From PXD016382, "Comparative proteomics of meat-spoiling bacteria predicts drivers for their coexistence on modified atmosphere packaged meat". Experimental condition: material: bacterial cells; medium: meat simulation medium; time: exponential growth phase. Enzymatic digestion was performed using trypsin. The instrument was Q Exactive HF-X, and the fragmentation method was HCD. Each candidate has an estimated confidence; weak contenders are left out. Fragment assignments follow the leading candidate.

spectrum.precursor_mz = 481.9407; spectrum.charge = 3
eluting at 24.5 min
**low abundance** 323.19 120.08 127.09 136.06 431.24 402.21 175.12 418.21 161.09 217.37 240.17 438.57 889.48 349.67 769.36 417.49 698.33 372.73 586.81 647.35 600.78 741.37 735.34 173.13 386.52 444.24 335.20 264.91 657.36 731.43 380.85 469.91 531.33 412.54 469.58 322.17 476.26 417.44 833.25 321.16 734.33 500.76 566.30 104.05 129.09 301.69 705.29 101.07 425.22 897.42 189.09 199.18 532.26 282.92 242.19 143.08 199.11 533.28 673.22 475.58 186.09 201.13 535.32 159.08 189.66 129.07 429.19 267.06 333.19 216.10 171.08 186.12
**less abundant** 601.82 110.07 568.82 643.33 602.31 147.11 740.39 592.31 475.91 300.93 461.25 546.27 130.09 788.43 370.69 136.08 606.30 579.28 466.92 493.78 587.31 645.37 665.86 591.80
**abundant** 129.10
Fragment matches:
147.11,y1
531.33,y4
301.69,y5^2
788.43,y7
889.48,y8
566.30,y10^2
601.82,y11^2
665.86,y12^2
444.24,y12^3
242.19,b2
129.10,y1-18
130.09,y1-17
500.76,y9-17^2
657.36,y12-17^2
476.26,precursor-17^3
101.07,immonium Q
Best hit: LKANQTGEALRDK [high]
Modified residues: none
Theoretical neutral mass: 1442.7841 Da
Backbone bonds with an ion: 8 of 12
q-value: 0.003
Residues whose order the peaks leave open: N4-Q5, G7-E8, L10-D12